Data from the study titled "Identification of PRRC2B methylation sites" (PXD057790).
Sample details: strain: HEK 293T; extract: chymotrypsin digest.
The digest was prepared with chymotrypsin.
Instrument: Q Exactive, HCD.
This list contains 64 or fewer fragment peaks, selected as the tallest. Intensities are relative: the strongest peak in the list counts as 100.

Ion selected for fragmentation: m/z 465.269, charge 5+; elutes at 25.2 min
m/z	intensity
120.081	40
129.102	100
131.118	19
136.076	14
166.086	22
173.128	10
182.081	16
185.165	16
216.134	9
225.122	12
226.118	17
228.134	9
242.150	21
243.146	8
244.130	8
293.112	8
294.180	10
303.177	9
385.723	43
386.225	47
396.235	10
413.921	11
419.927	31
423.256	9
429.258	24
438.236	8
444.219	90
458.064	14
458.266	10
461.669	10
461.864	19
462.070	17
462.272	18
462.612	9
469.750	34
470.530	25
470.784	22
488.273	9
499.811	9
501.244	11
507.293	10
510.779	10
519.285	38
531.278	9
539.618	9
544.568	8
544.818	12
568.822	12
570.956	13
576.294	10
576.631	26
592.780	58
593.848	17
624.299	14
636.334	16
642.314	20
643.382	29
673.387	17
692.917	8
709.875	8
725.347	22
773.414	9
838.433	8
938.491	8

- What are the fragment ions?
  166.086 → y1 +F
294.180 → y2 +K
507.293 → y4 +VN
636.334 → y5 +E
938.491 → y8 +SSK
469.750 → y8++
519.285 → y9++ +V
568.822 → y10++ +V
444.219 → b4
501.244 → b5 +G
499.811 → b9++
593.848 → b11++ +ST
396.235 → b11+++
643.382 → b12++ +V
429.258 → b12+++
692.917 → b13++ +V
461.669 → precursor-H2O^5
461.864 → precursor-NH3^5
120.081 → immonium F

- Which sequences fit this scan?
  - RATDGKKKISTVVSSKEVNKF: 0.99

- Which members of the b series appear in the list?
  b4, b5, b9, b11, b12 and b13.

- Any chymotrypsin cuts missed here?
  None.

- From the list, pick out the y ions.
  y1, y2, y4, y5, y8, y9 and y10.